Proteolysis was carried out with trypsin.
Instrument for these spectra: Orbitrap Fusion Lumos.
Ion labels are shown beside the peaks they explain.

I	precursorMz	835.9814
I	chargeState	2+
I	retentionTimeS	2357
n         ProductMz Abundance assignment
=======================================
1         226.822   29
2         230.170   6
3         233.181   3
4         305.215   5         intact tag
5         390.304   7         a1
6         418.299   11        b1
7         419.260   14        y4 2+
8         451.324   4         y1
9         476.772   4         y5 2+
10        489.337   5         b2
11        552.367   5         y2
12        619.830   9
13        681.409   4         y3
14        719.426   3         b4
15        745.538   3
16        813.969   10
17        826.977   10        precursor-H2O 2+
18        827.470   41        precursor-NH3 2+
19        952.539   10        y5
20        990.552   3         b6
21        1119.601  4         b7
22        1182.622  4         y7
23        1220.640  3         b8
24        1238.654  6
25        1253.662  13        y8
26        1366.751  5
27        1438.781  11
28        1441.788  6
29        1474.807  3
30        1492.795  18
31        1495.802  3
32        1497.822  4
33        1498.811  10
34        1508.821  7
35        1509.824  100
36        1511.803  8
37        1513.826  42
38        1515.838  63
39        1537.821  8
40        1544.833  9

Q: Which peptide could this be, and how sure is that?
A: (+304.21)-IATEDRETK(+304.21)
Est. probability: 99%

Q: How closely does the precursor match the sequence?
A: Calculated m/z: 835.9821; error: -0.8 ppm.

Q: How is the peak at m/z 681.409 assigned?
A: m/z 681.409 is assigned as y3, that is, the last 3 residues (ETK), charge 1+.

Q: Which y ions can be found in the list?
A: y1, y2, y3, y4, y5, y7 and y8.